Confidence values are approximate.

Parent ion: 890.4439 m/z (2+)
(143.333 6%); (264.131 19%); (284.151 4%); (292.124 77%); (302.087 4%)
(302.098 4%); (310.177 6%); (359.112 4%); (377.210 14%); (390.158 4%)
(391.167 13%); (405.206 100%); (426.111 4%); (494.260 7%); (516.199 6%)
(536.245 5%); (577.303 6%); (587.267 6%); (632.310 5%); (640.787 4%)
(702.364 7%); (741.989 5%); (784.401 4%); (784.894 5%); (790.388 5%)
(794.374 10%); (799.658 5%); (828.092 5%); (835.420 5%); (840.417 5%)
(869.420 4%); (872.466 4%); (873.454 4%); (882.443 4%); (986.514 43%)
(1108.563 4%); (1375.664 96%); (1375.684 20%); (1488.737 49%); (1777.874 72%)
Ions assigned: a2 at 264.131, b2 at 292.124, int. ADD at 302.098, a3 at 377.210, b3 at 405.206, y6 at 632.310, y8 at 790.388, b6 at 794.374, y10 at 986.514, y13 at 1375.684, y14 at 1488.737
Candidates, best first:
1. (+57.02)-AYIPEYPVGTADDIAK, probability 0.40
2. none of these, probability 0.60
Neutral mass: 1778.873 Da

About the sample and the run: Cleaved with trypsin.